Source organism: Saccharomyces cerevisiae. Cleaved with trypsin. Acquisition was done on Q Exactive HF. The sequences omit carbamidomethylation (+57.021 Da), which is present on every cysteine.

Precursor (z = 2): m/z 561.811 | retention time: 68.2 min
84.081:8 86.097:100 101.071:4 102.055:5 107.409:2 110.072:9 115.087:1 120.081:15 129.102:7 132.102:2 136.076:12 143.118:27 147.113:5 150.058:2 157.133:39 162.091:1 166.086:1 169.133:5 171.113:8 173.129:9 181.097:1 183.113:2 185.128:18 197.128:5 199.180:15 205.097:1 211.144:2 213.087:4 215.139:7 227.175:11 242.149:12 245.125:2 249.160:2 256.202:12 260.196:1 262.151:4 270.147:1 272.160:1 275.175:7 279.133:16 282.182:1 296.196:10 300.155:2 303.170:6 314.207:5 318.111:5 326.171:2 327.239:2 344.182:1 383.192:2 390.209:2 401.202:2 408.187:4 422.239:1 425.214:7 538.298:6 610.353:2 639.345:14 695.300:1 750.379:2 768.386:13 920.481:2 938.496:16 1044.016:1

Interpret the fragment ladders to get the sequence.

The neutral mass calculated from the precursor m/z 561.811 and charge 2+ is 1121.607 Da.

y series (read from the C-terminus; start 19.018, water plus a proton):
y2 262.151: +243.133 = a gap consistent with D + K, or R + S
y3 425.214: +163.063 = Y
y4 538.298: +113.084 = L/I
y5 639.345: +101.047 = T
y6 768.386: +129.041 = E
y8 938.496: +170.110 = a gap consistent with A + V, or G + L/I
From the last y ion up to MH+: 184.12 = a gap consistent with A + L/I

For the b series, read from the N-terminus and start from a proton (1.007):
b2 185.128: +184.121 = a gap consistent with A + L/I
b3 242.149: +57.021 = G

From b 242.149, y 768.386 and the neutral mass: 113.09 = L/I

Putting the steps together: [184.121]GLETLY[243.133]. This is not a full sequence. Each L may be isoleucine.

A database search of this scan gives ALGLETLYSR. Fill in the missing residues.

184.121 = AL (calculated 184.121)
243.133 = SR (calculated 243.133)
The whole peptide comes to 1121.608 Da, against 1121.607 measured.

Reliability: 0.99
Peak labels:
| m/z | ion |
|---|---|
| 86.097 | imm. L/I |
| 102.055 | imm. E |
| 136.076 | imm. Y |
| 143.118 | internal LG-CO |
| 157.133 | a2 |
| 171.113 | internal LG |
| 185.128 | b2 |
| 197.128 | internal TL-H2O |
| 215.139 | internal TL |
| 242.149 | b3 |
| 245.125 | y2-NH3 |
| 262.151 | y2 |
| 300.155 | internal GLE |
| 326.171 | internal LET-H2O |
| 344.182 | internal LET |
| 401.202 | internal GLET |
| 408.187 | y3-NH3 |
| 425.214 | y3 |
| 538.298 | y4 |
| 639.345 | y5 |
| 750.379 | y6-H2O |
| 768.386 | y6 |
| 920.481 | y8-H2O |
| 938.496 | y8 |